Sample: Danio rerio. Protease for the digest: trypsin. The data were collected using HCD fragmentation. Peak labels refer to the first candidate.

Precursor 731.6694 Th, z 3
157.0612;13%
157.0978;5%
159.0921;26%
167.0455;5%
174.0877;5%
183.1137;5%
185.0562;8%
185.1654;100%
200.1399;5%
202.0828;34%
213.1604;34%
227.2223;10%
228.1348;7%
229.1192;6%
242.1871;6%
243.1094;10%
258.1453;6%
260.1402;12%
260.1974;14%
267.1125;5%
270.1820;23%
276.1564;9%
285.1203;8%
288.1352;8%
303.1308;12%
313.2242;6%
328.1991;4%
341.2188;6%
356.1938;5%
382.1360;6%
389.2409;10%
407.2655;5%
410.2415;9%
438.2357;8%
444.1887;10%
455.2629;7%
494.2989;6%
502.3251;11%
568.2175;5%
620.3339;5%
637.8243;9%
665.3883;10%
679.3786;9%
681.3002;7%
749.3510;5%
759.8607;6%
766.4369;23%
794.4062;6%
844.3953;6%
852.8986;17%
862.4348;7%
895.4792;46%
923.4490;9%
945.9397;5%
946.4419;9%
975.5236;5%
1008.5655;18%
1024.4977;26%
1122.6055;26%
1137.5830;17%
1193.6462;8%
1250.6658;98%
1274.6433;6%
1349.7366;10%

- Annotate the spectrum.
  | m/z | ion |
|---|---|
| 260.1974 | y2 |
| 407.2655 | y3 |
| 494.2989 | y4 |
| 679.3786 | y6 |
| 794.4062 | y7 |
| 923.4490 | y8 |
| 1024.4977 | y9 |
| 1137.5830 | y10 |
| 1274.6433 | y11 |
| 637.8243 | y11++ |
| 759.8607 | y13++ |
| 852.8986 | y14++ |
| 945.9397 | y15++ |
| 202.0828 | b2 |
| 303.1308 | b3 |
| 242.1871 | y2-H2O |
| 185.0562 | b2-NH3 |
| 285.1203 | b3-H2O |
| 174.0877 | a2 |
| 382.1360 | internal DEH |
| 568.2175 | internal WDEH |
| 159.0921 | immonium W |
| 946.4419 | y15++ 13C |

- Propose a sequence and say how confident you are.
  SNTWWDEHLTEDNASFLK
Match probability: 99%
Runners-up: none

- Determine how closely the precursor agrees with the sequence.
  Since the calculated m/z is 731.6676, the error works out to +2.4 ppm.

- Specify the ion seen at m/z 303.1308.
  You are looking at b3 at m/z 303.1308, which corresponds to the first 3 residues (SNT), charge 1+.